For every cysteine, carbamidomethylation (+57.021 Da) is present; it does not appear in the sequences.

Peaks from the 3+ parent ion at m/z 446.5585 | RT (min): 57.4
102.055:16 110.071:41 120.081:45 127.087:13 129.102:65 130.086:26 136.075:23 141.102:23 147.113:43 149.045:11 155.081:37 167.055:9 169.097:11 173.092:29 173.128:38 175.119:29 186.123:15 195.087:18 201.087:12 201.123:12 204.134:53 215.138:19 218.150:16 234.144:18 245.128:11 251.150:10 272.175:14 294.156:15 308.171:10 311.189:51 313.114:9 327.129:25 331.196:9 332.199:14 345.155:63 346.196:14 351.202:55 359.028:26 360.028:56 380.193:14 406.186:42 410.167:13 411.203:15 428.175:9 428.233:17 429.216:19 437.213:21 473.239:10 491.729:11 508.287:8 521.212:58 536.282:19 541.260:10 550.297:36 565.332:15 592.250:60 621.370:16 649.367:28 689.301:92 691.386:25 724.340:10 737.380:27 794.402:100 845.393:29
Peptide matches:
  IEIHGVPADCAR (confidence 99%)
Mods: only the fixed ones | Elemental formula: C56H92N18O18S | Calculated monoisotopic mass: 1336.6558 Da | Precursor error: -1.6 ppm | Bonds covered: 8 of 11 | Protein match: 1-phosphatidylinositol 4,5-bisphosphate phosphodiesterase delta-3 (PLCD3, Q8N3E9) | Species: Homo sapiens
Annotated peaks: 102.055 Imm-E, 110.071 Imm-H, 175.119 y1, 215.138 a2, 294.156 internal-HGV, 308.171 internal-IHG, 345.155 y6++, 380.193 internal-EIH, 406.186 y3, 437.213 internal-EIHG, 491.729 y9++, 521.212 y4, 550.297 b5, 592.250 y5, 621.370 a6, 649.367 b6, 689.301 y6, 845.393 y8

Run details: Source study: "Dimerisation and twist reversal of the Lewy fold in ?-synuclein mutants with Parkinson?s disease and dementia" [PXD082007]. Species of origin: Homo sapiens. Recorded for this sample: material: brain; extract: sarkosyl-insoluble fraction; clinical group: Parkinson's disease; method: label-free LC-MS/MS, Q Exactive Plus. The digestion used trypsin. The peptide ions were fragmented by HCD.